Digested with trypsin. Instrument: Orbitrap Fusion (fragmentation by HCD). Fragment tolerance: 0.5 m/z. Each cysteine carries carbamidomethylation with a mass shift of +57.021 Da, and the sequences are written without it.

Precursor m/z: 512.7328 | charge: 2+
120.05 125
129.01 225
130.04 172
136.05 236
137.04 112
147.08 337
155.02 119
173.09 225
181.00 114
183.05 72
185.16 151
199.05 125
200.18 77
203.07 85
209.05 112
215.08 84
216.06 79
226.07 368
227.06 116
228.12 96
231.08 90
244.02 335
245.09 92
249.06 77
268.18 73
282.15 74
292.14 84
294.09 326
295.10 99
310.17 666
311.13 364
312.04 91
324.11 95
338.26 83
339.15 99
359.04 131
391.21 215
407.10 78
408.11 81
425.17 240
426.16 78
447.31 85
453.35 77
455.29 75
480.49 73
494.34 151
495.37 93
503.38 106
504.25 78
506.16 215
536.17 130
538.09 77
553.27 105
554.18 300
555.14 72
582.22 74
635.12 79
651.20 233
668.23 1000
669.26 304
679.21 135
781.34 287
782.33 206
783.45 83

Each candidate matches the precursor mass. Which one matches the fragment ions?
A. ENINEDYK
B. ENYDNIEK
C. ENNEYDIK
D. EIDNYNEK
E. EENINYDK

Answer: A
The counts of b and y ions that match are 8 for A, 6 for B, 5 for C, 5 for D and 2 for E.

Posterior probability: 99%
Matched peaks:
ion	m/z
immonium Y	136.05
y1	147.08
b2-18	226.07
b2	244.02
y2-18	292.14
y2	310.17
b3-18	339.15
y6^2	391.21
y3-18	407.10
y3-17	408.11
y3	425.17
y3 isotope	426.16
y4-18	536.17
y4	554.18
y4 isotope	555.14
b5-18	582.22
y5-17	651.20
y5	668.23
y5 isotope	669.26
y6	781.34